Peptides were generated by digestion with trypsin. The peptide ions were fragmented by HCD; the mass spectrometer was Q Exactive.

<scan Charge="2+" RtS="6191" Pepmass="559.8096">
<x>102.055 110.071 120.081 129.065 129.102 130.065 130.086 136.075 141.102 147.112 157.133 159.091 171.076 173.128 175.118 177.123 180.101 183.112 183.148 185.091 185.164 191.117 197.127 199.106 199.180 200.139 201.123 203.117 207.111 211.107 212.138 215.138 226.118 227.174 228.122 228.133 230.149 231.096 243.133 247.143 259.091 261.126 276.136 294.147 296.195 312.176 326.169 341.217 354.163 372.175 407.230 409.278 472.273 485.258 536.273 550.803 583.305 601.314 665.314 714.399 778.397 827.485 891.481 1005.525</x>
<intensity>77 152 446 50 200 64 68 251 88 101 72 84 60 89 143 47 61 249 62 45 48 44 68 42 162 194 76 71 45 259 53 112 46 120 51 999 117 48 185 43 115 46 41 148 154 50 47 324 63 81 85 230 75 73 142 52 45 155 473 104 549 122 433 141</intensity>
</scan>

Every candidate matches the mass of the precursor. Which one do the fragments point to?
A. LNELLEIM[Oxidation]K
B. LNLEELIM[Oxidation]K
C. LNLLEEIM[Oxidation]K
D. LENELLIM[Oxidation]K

C. The b and y ion matches total 7 for A, 8 for B, 10 for C and 5 for D.

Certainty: high, 99%
Fragment ions:
ion	m/z
imm(E)	102.055
y1-H2O	129.102
y1-NH3	130.086
y1	147.112
int(LL-CO)	199.180
a2	200.139
b2-NH3	211.107
int(LE-CO)	215.138
int(LL)	227.174
b2	228.133
y2-CH4SO	230.149
int(EE-CO)	231.096
int(LE)	243.133
int(EE)	259.091
int(IM[Oxidation])	261.126
y2-H2O	276.136
y2	294.147
b3	341.217
int(LEE-H2O)	354.163
int(LEE)	372.175
y3	407.230
y4-CH4SO	472.273
int(LLEE)	485.258
y4	536.273
parent-H2O(2+)	550.803
y5-CH4SO	601.314
y5	665.314
y6-CH4SO	714.399
y6	778.397
y7-CH4SO	827.485
y7	891.481
y8	1005.525